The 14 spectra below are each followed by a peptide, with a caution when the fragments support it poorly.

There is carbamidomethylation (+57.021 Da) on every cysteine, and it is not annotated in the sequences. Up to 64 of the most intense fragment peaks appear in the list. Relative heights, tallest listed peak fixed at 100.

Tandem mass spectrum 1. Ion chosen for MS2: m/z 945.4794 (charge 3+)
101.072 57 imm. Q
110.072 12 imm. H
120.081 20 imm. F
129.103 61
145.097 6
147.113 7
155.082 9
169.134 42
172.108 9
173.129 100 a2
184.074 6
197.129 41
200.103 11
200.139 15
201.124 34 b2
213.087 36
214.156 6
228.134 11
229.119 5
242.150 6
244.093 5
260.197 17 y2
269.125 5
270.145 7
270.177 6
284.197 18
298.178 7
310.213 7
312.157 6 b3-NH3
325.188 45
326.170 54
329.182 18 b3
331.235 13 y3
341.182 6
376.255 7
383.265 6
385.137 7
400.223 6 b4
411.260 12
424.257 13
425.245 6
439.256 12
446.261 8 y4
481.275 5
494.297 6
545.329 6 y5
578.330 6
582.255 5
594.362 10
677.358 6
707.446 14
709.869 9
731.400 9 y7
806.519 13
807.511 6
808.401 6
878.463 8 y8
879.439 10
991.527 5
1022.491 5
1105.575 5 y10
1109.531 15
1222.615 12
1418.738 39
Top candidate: SLQASDLTDEVHTAFLNLFGEVDAKL selected as M+1 [85%]

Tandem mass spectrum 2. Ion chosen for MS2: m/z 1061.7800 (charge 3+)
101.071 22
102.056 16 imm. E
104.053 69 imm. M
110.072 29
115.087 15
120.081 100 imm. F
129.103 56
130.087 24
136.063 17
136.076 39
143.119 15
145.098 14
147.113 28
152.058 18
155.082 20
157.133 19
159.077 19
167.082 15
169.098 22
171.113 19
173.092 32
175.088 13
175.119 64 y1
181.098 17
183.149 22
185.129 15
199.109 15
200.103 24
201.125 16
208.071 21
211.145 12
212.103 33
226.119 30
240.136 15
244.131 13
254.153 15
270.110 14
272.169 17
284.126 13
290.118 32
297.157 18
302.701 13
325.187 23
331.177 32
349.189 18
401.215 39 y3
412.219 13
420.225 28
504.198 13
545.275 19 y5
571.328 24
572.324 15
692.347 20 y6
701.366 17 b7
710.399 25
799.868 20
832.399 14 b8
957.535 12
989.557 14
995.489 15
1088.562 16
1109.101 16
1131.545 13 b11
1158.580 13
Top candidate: RALSGESMLDAVEGEDGEGFS(+79.97)GSEFGSPER selected as M+1 [30%]; or RALSGESMLDAVEGEDGEGFSGS(+79.97)EFGSPER selected as M+1 [25%]

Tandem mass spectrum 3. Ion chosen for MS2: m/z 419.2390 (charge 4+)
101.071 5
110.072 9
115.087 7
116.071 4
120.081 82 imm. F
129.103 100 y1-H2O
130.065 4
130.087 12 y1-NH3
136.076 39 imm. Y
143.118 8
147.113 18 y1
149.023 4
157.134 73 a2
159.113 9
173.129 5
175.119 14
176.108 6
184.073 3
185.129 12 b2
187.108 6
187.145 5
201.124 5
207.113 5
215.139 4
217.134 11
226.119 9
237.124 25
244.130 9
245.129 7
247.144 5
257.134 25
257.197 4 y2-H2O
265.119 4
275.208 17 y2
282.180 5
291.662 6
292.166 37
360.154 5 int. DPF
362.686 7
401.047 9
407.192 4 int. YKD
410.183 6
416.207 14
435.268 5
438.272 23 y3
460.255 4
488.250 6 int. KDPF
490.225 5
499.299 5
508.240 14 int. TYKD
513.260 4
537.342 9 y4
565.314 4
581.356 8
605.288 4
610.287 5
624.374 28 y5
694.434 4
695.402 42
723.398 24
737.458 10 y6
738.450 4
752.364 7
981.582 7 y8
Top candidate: ALTYKDPFLSVYKK selected as M+1 [99%]

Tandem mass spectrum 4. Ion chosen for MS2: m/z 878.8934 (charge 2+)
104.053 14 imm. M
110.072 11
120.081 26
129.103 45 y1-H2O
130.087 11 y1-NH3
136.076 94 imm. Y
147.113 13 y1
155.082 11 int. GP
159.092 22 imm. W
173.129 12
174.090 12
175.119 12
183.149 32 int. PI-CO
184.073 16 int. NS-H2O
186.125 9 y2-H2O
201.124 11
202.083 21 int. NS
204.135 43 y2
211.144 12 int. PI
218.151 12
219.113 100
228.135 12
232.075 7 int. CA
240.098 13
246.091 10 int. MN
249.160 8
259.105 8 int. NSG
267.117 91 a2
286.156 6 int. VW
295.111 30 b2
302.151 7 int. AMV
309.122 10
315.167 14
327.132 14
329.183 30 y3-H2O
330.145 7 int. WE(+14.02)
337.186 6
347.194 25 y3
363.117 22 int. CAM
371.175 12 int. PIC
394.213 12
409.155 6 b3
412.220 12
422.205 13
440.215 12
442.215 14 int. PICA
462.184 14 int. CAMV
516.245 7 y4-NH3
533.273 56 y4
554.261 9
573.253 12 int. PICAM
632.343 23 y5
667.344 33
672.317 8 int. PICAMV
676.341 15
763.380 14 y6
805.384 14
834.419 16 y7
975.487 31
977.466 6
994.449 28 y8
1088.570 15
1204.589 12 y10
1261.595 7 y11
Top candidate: YMNSGPICAMVWE(+14.02)GK [90%]

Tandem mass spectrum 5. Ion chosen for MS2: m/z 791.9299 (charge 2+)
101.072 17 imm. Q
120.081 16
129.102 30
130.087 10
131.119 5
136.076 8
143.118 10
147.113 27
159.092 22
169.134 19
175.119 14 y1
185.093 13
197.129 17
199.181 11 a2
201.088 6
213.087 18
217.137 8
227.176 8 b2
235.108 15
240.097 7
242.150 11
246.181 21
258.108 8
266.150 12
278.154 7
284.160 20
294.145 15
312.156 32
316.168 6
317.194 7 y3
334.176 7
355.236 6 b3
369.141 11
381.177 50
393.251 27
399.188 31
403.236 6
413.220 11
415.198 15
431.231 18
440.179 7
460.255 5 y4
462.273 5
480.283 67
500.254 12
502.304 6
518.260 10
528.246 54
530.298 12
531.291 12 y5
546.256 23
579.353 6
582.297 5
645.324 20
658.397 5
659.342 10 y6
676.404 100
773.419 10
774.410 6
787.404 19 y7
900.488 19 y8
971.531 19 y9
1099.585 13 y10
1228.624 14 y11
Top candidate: LLQEQALQQAE(+14.02)AAR [40%]

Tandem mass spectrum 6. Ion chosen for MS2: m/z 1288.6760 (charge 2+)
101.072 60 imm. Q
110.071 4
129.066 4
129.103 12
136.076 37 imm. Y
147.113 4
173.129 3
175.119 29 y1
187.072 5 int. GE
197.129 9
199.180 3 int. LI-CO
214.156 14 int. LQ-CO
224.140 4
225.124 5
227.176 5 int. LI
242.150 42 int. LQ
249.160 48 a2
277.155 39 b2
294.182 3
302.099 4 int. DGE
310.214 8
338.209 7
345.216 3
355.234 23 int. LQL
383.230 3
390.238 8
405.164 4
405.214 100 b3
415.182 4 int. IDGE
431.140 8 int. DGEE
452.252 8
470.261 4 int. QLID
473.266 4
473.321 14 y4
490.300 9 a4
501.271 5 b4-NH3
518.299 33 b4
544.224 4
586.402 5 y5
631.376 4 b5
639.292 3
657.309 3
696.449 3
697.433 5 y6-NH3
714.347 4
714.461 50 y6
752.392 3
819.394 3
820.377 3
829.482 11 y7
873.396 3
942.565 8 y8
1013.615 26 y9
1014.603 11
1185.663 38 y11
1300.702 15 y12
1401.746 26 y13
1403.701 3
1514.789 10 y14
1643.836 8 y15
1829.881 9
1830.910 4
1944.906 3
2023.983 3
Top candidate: YLQLIDGEEITDGDALDQLGLKR selected as M+1 [99%]

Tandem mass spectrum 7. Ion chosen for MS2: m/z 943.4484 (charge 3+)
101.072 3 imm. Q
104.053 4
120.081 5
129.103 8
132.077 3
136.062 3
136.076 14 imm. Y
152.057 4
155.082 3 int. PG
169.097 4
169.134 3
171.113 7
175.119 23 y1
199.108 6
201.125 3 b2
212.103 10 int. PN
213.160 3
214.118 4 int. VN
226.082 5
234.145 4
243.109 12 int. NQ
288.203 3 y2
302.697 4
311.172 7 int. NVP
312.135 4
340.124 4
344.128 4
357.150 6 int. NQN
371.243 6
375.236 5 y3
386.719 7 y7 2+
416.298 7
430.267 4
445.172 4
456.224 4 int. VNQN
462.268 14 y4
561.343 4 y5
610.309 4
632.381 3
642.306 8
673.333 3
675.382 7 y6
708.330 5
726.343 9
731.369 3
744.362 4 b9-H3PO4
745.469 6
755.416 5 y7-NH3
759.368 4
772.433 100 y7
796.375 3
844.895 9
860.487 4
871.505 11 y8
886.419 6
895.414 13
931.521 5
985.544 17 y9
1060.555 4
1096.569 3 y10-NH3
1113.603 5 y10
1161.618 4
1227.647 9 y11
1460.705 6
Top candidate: ISGTGSGTT(+79.97)PPGSTYGVNQNVPNVSSLR selected as M+1 [40%]; or ISGTGSGT(+79.97)TPPGSTYGVNQNVPNVSSLR selected as M+1 [10%]; or ISGTGS(+79.97)GTTPPGSTYGVNQNVPNVSSLR selected as M+1 [10%]; or ISGTGSGTTPPGST(+79.97)YGVNQNVPNVSSLR selected as M+1 [5%]

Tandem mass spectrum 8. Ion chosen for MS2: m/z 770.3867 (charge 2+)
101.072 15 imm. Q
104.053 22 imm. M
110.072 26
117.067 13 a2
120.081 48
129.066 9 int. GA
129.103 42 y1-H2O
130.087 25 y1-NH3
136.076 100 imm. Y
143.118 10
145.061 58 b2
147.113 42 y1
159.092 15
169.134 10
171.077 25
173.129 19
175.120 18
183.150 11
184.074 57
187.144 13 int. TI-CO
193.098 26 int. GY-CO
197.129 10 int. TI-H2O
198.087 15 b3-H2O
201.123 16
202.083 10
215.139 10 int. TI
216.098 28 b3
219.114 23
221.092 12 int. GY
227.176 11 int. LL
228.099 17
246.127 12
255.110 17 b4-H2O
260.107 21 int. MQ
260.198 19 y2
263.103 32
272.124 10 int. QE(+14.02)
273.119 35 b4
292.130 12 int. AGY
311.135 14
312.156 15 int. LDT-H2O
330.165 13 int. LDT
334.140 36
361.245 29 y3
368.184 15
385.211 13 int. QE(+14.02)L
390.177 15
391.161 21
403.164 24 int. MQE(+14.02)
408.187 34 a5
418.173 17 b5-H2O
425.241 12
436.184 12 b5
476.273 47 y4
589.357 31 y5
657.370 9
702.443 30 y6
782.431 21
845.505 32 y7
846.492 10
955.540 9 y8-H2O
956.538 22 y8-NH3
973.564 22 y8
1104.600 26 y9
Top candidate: SGAGYMQE(+14.02)LLDTIK [90%]

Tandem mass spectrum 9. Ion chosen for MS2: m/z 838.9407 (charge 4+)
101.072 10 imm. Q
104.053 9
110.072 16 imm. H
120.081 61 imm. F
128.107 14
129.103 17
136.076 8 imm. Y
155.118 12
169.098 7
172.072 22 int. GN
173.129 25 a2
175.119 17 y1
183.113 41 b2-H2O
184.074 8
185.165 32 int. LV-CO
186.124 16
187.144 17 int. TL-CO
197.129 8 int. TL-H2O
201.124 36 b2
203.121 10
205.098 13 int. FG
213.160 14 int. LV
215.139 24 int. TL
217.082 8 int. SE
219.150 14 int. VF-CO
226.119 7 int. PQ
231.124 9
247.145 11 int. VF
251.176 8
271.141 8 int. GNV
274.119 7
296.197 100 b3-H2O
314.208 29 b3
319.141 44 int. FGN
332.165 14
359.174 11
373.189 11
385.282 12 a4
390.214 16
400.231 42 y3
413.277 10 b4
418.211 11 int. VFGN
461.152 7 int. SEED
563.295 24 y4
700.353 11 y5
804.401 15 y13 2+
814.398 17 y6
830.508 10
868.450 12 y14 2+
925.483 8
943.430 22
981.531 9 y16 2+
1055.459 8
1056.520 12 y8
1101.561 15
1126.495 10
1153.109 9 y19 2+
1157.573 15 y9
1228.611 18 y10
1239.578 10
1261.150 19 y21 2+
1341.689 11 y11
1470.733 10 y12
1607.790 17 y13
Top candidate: VTLVFGNVSEEDVLLKHELATIENHYPQR selected as M+2 [85%]; or VTLVFGN(+0.98)VSEEDVLLKHELATIENHYPQR selected as M+1 [10%]

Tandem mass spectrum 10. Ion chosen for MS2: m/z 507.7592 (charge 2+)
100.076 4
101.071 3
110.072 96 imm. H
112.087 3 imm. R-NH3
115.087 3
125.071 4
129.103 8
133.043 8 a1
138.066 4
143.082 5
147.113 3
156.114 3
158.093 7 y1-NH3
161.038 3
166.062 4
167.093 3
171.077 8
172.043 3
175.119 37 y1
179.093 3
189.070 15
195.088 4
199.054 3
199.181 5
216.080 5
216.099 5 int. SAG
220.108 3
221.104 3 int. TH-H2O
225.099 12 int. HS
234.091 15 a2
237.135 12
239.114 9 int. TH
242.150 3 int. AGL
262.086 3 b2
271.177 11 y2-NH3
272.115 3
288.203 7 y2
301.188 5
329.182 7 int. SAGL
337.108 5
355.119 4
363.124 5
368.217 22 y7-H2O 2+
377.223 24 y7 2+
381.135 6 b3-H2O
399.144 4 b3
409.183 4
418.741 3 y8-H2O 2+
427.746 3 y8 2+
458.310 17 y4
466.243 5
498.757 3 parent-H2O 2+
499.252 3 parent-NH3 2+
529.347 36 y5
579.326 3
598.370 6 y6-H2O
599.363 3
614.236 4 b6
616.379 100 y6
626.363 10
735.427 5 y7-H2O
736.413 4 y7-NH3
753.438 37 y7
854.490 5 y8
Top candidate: CTHSAGLIR [99%]

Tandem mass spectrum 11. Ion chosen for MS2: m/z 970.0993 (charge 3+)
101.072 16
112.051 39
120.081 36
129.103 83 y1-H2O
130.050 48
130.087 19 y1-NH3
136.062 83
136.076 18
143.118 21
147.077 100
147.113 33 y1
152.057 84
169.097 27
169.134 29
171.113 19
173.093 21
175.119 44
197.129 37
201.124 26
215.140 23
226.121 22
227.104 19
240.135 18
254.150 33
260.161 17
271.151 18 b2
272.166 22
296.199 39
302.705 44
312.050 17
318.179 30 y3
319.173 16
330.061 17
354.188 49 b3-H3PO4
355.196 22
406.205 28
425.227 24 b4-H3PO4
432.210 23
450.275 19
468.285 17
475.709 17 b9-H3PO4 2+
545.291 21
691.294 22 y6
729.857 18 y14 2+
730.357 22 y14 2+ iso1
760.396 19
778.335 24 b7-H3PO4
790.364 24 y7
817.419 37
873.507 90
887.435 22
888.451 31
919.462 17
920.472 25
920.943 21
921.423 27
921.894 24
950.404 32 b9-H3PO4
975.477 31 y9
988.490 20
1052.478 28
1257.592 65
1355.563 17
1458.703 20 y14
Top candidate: RNT(+79.97)ASS(+79.97)VATLSSNPDGTLGKVDEEGNK selected as M+1 [35%]; or RNT(+79.97)AS(+79.97)SVATLSSNPDGTLGKVDEEGNK selected as M+1 [30%]; or RNT(+79.97)ASSVAT(+79.97)LSSNPDGTLGKVDEEGNK selected as M+1 [10%]; or RNTAS(+79.97)S(+79.97)VATLSSNPDGTLGKVDEEGNK selected as M+1 [5%]

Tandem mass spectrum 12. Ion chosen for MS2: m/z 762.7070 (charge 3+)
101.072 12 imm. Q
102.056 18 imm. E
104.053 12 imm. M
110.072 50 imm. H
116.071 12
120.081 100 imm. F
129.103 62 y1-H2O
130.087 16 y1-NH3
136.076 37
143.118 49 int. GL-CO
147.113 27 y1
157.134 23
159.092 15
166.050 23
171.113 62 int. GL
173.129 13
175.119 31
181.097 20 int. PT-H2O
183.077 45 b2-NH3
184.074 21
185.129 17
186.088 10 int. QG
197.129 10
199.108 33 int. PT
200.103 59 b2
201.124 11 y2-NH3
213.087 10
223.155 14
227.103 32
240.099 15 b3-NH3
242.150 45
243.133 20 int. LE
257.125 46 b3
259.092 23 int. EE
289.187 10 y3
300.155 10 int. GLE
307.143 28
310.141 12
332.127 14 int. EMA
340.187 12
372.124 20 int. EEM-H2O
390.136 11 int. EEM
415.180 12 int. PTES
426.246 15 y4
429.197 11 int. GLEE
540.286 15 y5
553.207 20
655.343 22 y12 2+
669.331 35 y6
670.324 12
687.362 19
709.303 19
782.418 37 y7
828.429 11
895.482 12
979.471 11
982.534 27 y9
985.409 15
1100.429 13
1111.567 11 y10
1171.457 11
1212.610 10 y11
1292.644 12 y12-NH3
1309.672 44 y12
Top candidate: AQGLEEMAFPTESLIENHAAK [99%]

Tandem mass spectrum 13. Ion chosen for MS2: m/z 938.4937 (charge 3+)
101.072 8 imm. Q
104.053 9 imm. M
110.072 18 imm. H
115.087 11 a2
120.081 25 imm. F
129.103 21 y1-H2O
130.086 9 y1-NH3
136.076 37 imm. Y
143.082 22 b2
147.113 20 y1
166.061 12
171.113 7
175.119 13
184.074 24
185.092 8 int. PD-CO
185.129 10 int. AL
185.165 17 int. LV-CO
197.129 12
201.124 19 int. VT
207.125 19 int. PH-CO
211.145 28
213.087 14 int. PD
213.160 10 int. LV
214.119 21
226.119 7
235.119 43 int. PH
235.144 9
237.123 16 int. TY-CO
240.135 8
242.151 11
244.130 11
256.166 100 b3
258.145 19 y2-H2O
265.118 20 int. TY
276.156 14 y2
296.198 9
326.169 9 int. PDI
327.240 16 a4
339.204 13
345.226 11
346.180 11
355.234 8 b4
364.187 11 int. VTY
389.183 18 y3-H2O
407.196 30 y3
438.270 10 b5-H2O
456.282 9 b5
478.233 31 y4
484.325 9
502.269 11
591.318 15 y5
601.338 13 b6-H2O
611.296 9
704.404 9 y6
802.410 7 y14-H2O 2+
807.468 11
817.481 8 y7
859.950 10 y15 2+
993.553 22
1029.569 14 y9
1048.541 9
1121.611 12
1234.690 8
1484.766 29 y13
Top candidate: AALVTYVTAGFPHPEQTPDILLAMEK selected as M+1 [99%]

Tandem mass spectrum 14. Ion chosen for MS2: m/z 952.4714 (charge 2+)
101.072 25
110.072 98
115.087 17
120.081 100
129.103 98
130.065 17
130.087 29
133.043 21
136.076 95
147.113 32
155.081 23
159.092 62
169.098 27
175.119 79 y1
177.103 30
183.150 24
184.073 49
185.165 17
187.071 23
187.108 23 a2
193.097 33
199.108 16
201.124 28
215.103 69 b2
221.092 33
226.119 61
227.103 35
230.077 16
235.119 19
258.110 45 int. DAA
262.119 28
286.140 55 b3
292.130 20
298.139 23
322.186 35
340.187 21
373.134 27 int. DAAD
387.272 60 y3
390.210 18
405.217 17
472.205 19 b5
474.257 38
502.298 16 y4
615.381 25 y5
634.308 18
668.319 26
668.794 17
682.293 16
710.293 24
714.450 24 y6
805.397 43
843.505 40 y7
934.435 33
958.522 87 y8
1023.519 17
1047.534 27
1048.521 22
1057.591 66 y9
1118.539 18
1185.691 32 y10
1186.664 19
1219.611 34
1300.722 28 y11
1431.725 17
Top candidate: VDAADMDKVDEVIDVLR selected as M+1 [99%]

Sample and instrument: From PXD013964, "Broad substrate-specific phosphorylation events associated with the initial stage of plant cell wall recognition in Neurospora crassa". Source organism: Neurospora crassa. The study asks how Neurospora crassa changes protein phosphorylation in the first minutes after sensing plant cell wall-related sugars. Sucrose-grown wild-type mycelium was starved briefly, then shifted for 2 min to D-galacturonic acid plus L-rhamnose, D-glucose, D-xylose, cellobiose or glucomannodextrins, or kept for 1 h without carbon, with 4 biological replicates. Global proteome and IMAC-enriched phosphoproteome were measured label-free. Mycelia lysed, reduced, alkylated, trypsin digested, C18 desalted; 200 µg peptides enriched for phosphopeptides by Fe3+-NTA IMAC; label-free LC-MS/MS on Q Exactive (HF) for global and phospho-proteome. The proteins underwent trypsin digestion.